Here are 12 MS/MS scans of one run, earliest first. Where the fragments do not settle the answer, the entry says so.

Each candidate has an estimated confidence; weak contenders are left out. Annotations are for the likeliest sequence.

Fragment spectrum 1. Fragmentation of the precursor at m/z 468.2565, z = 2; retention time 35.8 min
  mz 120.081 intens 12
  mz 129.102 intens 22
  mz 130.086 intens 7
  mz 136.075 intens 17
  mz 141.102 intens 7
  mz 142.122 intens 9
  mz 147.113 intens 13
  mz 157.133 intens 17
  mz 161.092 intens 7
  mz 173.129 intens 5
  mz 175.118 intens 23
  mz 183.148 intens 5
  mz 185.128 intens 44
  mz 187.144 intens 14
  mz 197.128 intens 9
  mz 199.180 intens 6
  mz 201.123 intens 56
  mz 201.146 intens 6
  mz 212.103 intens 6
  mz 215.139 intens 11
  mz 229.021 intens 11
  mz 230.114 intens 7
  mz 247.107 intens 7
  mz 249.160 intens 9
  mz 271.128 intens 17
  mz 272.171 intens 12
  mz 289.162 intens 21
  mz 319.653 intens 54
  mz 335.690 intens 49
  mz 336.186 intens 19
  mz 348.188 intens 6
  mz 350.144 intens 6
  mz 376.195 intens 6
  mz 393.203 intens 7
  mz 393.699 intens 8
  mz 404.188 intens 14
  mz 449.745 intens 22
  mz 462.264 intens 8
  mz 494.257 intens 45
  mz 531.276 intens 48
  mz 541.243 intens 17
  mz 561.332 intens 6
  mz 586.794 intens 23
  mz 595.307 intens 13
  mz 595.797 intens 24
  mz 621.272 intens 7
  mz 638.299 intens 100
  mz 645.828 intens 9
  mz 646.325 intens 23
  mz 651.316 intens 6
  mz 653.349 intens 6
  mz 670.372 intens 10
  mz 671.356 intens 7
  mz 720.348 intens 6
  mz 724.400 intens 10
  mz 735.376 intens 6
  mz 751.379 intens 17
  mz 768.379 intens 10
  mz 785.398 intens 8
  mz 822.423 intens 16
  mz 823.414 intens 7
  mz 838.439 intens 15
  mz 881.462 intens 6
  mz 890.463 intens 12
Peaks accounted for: y1 175.118; y2 289.162; y3 404.188; y4 541.243; y4^2 271.128; y5 638.299; y5^2 319.653; y6 751.379; y6^2 376.195; y7 822.423; b2 185.128; y5-NH3 621.272; a2 157.133; int(PHD) 350.144
Candidate: IALPHDNR [99%]
Error: -0.0 ppm
Neutral mass: 934.498 Da
Order taken from the database: none

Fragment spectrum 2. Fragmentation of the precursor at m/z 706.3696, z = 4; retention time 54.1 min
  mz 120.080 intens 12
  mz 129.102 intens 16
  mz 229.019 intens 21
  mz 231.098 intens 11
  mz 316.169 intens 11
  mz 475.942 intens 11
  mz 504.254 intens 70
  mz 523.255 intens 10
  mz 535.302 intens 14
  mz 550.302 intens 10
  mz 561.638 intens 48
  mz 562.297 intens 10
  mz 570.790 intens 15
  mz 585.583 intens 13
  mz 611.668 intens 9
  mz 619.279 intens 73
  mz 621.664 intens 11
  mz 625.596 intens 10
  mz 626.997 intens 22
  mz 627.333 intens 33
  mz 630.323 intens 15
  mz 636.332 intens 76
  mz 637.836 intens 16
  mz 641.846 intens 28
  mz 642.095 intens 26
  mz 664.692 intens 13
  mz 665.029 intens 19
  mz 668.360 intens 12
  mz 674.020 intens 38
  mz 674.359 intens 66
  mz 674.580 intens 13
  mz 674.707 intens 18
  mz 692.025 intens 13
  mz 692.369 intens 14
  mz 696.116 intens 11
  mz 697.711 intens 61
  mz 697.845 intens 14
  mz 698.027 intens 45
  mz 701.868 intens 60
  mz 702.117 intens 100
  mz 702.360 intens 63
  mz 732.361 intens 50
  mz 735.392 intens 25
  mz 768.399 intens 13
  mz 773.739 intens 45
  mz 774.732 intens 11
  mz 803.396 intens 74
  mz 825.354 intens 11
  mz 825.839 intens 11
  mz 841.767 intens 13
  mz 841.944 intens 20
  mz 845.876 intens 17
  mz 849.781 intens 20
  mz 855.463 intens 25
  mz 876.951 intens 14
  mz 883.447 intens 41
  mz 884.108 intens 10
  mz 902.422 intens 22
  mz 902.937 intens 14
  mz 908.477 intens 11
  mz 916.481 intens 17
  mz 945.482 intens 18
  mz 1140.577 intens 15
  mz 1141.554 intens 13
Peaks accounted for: y5 504.254; y6 619.279; y7 732.361; y8 803.396; y9 916.481; y11 1140.577; y11^2 570.790; y17^2 908.477; y23^3 855.463; y23^4 641.846; b14^2 841.944; b14^3 561.638; b16^3 636.332; b17^3 674.020; b18^3 697.711; b19^3 735.392; b20^3 773.739; b24^3 883.447; b15-NH3^2 876.951; b16-NH3^2 945.482; a2 231.098; p-H2O^4 701.868; p-NH3^4 702.117; y23^4 M+1 642.095; b17^3 M+1 674.359
Candidate: EEPELRPRPPRPLDSHLAIN(deam)GSANR [90%]
Error: -3.2 ppm
Neutral mass: 2821.449 Da
Order taken from the database: P3-R8, P9-D14, S15-H16, G21-N24

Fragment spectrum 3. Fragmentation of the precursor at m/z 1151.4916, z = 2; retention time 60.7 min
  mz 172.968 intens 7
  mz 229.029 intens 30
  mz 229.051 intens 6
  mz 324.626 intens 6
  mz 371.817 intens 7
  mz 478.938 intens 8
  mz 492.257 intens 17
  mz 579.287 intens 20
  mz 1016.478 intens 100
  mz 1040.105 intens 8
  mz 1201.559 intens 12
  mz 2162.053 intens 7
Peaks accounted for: y4 492.257; y5 579.287; y9 1016.478; y11 1201.559
Candidate: FSC(cam)NTEFNTGQPPQDSPYGR [60%]
Neutral mass: 2300.969 Da

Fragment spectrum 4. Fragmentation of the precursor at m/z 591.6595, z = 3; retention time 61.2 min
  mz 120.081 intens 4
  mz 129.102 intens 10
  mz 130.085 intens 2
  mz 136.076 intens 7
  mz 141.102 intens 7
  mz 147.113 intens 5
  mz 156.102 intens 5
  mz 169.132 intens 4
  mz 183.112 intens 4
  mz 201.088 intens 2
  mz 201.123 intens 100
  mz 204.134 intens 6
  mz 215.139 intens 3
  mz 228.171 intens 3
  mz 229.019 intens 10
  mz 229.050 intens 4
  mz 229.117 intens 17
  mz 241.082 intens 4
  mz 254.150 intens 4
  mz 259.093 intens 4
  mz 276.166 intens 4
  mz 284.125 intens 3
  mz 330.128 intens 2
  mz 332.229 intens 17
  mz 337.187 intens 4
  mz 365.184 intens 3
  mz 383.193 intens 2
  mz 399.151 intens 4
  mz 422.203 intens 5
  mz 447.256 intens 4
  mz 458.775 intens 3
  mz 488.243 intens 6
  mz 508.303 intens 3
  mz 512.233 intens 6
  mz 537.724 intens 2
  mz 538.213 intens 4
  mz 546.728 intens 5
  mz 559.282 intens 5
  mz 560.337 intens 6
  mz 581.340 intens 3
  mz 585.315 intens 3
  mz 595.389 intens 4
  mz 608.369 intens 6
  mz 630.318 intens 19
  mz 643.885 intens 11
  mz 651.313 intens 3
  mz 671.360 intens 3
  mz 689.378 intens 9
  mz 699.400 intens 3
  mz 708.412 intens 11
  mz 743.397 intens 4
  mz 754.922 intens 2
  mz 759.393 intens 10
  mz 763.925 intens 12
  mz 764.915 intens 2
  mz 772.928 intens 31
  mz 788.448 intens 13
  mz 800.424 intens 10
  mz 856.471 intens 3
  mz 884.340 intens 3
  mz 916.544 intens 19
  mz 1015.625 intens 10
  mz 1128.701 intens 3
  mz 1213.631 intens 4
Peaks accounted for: y1 147.113; y2 332.229; y3 447.256; y4 560.337; y5 689.378; y6 788.448; y7 916.544; y7^2 458.775; y8 1015.625; y8^2 508.303; y9 1128.701; y10^2 608.369; y11^2 643.885; y12^2 708.412; y13^2 772.928; b2 229.117; b11 1213.631; y1-H2O 129.102; y1-NH3 130.085; y5-H2O 671.360; y12-H2O^2 699.400; y13-H2O^2 763.925; a2 201.123; int(EA) 201.088; int(VK) 228.171; int(EE-H2O) 241.082; int(EE) 259.093; int(EEA) 330.128
Candidate: DIEEASLVKVELDK(cam)K [75%]
Neutral mass: 1771.957 Da

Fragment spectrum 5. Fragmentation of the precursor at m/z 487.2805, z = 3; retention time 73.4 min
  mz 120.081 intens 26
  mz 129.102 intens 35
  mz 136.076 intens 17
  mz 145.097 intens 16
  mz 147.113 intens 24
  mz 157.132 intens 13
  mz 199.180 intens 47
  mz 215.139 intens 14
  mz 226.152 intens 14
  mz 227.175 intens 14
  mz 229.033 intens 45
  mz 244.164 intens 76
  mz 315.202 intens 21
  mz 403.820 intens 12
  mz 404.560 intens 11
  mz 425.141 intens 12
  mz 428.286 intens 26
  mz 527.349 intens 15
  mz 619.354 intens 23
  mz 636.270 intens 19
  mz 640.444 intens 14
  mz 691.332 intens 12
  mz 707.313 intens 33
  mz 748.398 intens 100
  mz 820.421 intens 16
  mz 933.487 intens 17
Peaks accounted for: y1 147.113; y2 244.164; y3 315.202; y4 428.286; y5 527.349; y6 640.444; b5 636.270; b6 707.313; b8 933.487; y1-H2O 129.102; y2-H2O 226.152; a2 145.097; int(IL-CO) 199.180; int(IL) 227.175; imm(Y) 136.076
Candidate: TAYHYAILVLAPK [99%]
Error: -2.6 ppm
Neutral mass: 1458.820 Da
Order taken from the database: T1-Y5

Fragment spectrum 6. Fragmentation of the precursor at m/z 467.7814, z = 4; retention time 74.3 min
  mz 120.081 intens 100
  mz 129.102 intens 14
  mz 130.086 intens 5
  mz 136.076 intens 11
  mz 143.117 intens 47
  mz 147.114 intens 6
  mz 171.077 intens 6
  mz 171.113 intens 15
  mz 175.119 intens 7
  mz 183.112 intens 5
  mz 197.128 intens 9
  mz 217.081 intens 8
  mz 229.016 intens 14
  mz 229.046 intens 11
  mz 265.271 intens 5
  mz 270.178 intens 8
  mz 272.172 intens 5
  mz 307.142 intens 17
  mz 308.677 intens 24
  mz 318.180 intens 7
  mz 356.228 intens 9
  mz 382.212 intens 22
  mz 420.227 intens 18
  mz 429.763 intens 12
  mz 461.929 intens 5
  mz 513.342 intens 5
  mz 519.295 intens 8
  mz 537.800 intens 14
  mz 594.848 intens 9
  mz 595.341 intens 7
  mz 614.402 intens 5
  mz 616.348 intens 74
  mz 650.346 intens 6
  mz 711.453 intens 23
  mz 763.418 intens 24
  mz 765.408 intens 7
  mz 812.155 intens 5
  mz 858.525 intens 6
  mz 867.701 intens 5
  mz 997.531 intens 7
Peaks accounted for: y1 175.119; y2 272.172; y5 614.402; y6 711.453; y6^2 356.228; y7 858.525; y7^2 429.763; y9^2 537.800; imm(F) 120.081
Candidate: LEKPVLLSEFPTKIPR at M+1 [90%]
Neutral mass: 1867.096 Da (M+1 peak)
Order taken from the database: L1-L7, S8-E9, T12-I14

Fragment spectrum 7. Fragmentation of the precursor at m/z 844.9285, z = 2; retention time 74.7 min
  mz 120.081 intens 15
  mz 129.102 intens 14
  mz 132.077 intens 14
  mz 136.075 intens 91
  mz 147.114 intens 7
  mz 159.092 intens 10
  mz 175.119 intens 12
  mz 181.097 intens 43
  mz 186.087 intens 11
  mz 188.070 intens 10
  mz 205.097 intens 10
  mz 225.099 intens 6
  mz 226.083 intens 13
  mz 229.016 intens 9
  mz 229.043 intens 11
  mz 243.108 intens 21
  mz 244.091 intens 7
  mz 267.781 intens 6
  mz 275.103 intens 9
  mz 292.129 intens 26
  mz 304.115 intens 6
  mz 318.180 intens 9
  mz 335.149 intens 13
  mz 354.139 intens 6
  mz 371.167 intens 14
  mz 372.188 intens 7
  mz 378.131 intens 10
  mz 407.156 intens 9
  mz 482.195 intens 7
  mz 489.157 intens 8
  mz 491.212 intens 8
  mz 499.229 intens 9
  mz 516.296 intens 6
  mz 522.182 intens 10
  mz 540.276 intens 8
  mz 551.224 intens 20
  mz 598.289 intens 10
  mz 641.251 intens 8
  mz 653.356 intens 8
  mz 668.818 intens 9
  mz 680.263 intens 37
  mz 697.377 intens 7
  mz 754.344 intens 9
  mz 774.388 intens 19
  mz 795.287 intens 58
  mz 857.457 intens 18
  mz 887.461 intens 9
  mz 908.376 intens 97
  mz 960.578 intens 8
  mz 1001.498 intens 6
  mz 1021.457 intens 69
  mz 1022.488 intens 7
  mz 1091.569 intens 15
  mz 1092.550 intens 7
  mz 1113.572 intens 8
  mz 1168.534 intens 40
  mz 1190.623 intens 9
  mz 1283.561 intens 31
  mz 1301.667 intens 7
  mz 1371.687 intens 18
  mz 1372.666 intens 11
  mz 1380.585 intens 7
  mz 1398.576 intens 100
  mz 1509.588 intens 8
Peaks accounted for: y1 205.097; y2 318.180; y8 857.457; y10 1091.569; y11 1190.623; b2 243.108; b3 371.167; b4 499.229; b5 598.289; b10 1113.572; b13 1371.687; y12-NH3 1301.667; b2-H2O 225.099; b2-NH3 226.083; b3-NH3 354.139; b4-NH3 482.195; imm(W) 159.092
Candidate: NQQQVPHPAISGNIW [99%]
Error: -0.4 ppm
Neutral mass: 1687.842 Da
Order taken from the database: N1-Q2, P6-H7, P8-I10, S11-N13

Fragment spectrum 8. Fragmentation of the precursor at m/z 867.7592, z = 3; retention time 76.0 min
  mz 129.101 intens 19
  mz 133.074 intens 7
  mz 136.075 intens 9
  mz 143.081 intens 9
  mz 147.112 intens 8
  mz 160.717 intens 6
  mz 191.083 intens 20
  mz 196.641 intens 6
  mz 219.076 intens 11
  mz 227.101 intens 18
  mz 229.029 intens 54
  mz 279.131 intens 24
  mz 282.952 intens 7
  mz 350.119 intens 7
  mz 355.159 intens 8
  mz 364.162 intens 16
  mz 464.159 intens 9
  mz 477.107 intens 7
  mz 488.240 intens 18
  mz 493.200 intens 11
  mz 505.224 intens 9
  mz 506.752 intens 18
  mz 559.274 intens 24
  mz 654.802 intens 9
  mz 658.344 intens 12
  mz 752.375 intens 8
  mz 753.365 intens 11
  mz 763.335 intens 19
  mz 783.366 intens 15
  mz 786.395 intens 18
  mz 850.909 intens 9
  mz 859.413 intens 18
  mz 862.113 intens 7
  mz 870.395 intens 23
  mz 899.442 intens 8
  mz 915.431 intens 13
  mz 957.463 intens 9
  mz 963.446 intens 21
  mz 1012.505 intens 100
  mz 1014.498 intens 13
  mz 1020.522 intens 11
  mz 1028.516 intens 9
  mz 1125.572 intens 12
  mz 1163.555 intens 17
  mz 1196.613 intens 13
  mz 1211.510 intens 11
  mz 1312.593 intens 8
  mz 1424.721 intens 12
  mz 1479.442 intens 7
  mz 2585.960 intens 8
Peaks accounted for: y4 488.240; y5 559.274; y6 658.344; y7 786.395; y8 915.431; y9 1012.505; y9^2 506.752; y10 1125.572; y11 1196.613; y13 1424.721; b2 219.076; b3 350.119; b4 464.159; b18-H2O^2 963.446; a2 191.083; int(PE) 227.101; int(PEQ) 355.159
Candidate: SMMNVGQTAEKVEALPEQVAPESR [90%]
Error: -0.6 ppm
Neutral mass: 2600.256 Da
Order taken from the database: S1-M2, V5-K11, V12-E13, P21-R24

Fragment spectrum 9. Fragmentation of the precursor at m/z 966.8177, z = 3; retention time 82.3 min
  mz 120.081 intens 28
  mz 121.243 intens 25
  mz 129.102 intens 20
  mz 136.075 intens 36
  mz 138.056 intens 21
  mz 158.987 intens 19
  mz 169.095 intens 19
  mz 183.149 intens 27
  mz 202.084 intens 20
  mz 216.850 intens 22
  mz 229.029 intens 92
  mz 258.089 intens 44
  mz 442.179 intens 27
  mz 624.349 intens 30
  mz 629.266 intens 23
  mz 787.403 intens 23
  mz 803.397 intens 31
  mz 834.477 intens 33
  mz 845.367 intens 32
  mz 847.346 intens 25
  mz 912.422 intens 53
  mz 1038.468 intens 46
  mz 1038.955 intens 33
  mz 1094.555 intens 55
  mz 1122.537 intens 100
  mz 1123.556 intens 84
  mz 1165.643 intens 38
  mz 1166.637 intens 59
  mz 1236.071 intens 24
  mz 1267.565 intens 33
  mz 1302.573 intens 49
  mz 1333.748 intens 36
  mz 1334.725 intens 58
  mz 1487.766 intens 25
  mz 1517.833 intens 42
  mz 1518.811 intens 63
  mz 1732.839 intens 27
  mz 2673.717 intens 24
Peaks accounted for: y6 624.349; y8 834.477; y11 1165.643; y13 1333.748; y15 1517.833; b10 912.422; b12 1122.537; int(GSG) 202.084; int(PC(cam)PS) 442.179; imm(F) 120.081; y11 M+1 1166.637
Candidate: RGSGAPEAEGPLPC(cam)PSPAPFSPLPAPSPR at M+2 [90%]
Neutral mass: 2897.431 Da (M+2 peak)
Order taken from the database: R1-G10, P11-L12, P13-C14, P15-S16, P17-A18, P19-S21, P22-L23, P24-R29

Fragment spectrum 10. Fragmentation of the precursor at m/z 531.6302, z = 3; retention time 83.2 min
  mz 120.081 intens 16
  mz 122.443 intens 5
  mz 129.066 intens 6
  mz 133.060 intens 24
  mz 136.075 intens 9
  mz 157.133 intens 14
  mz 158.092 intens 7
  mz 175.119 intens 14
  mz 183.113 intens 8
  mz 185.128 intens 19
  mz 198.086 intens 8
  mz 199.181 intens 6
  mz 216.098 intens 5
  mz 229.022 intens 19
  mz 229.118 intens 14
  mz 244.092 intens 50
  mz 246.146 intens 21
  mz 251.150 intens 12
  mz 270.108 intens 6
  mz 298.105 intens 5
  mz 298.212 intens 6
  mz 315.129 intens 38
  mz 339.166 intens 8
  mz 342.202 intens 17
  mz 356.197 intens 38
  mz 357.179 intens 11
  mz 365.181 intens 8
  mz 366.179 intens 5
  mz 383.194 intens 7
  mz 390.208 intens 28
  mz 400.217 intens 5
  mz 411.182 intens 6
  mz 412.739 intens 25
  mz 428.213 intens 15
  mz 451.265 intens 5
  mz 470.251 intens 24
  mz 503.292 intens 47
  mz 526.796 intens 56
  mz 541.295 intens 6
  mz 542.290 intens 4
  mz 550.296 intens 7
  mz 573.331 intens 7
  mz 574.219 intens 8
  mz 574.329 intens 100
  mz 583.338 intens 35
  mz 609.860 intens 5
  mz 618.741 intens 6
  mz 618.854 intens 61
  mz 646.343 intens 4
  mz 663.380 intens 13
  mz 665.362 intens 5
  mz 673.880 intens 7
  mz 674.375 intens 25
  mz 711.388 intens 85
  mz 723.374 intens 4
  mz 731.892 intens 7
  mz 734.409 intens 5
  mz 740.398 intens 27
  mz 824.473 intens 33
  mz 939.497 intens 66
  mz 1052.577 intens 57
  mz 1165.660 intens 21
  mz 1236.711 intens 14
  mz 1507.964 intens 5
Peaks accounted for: y1 175.119; y4 390.208; y5 503.292; y6 574.329; y7 711.388; y7^2 356.197; y8 824.473; y8^2 412.739; y9 939.497; y9^2 470.251; y10 1052.577; y10^2 526.796; y11 1165.660; y11^2 583.338; y12 1236.711; y12^2 618.854; y14^2 740.398; b2 229.118; b3 357.179; b4 428.213; b5 541.295; y1-NH3 158.092; y13-H2O^2 673.880; y14-NH3^2 731.892; b3-H2O 339.166; b4-NH3 411.182; b13-H2O^2 665.362; a4 400.217; int(AL-CO) 157.133; int(AL) 185.128; int(GSA-H2O) 198.086; int(GSA) 216.098; int(N(deam)Q) 244.092; int(LH) 251.150; int(ALL) 298.212; int(N(deam)QA) 315.129; int(LLD) 342.202; int(DLH) 366.179
Candidate: LN(deam)QALLDLHALGSAR [99%]
Error: +0.4 ppm
Neutral mass: 1591.869 Da
Order taken from the database: G12-A14

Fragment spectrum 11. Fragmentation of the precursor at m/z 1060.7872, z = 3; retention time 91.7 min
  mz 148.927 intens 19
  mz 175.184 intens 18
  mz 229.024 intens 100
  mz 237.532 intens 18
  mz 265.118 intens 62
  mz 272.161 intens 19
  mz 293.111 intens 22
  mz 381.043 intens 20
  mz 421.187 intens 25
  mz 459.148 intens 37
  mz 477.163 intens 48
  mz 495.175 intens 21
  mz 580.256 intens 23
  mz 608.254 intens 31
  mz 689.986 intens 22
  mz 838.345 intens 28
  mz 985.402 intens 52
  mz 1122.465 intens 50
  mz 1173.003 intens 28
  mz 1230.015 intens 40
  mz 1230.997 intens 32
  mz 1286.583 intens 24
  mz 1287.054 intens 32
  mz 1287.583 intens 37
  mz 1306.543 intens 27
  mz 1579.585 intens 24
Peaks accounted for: y3 421.187; y7 838.345; y8 985.402; y9 1122.465; y19^2 1173.003; y20^2 1230.015; y21^2 1286.583; b2 293.111; b4 495.175; b5 608.254; b4-H2O 477.163; b11-H2O 1306.543; a2 265.118
Candidate: EYSDIINTQEMYNDDLIHFSNSENC(cam)K at M+1 [85%]
Neutral mass: 3179.340 Da (M+1 peak)
Order taken from the database: E1-Y2, S3-D4, T8-I17, S20-E23, N24-K26

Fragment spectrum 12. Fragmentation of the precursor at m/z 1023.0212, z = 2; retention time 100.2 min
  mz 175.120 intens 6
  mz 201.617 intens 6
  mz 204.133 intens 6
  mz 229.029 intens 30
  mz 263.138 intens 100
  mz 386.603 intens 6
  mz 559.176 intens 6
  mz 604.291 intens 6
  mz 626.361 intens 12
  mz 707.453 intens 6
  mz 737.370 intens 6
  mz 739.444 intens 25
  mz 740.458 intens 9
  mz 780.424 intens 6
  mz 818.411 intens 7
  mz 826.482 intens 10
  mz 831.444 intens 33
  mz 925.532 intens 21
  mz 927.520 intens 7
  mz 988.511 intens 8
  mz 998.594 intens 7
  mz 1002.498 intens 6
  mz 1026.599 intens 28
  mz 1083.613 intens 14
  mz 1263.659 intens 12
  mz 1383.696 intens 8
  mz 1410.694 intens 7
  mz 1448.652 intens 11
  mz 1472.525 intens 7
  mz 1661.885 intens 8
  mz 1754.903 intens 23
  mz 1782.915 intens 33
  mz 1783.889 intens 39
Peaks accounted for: y2 263.138; b6 626.361; b7 739.444; b8 826.482; b9 927.520; b10 1026.599; b11 1083.613; b17 1782.915; a10 998.594; a17 1754.903
Candidate: GRAEVLISTVGPEDC(cam)VVPF [90%]
Error: -1.0 ppm
Neutral mass: 2044.028 Da
Order taken from the database: G1-L6, P12-V17, P18-F19

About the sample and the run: Sample: Homo sapiens. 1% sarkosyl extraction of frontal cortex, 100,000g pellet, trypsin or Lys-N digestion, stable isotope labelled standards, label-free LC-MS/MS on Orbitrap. Recorded for this sample: material: frontal cortex; clinical group: Alzheimer's disease. The enzyme used for digestion was trypsin. Instrument and fragmentation method: Orbitrap Eclipse, HCD.